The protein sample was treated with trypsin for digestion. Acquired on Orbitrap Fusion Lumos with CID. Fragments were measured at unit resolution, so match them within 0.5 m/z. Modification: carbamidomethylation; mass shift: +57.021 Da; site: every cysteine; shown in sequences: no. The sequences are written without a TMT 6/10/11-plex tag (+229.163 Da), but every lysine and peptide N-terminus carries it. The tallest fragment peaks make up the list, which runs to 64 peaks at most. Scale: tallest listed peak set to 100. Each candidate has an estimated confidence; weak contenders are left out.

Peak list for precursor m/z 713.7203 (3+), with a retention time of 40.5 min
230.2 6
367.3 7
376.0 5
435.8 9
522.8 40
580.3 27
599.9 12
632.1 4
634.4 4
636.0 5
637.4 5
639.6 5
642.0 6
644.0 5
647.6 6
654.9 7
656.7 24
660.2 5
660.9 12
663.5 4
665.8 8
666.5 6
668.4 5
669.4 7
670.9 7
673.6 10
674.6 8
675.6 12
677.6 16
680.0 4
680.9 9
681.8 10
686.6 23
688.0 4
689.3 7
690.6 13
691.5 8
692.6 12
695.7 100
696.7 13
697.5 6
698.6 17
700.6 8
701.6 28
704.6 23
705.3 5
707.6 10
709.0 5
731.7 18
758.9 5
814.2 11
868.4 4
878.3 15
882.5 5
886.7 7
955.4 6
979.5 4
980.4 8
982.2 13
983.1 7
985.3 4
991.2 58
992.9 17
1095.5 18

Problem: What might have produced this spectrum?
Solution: HQQGQGDDSSHKK
Confidence in the match: very high

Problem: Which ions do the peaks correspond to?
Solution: 367.3 (b1), 435.8 (y3²⁺), 522.8 (y5²⁺), 580.3 (y6²⁺), 758.9 (y10²⁺), 882.5 (b12²⁺), 980.4 (b7), 1095.5 (b8)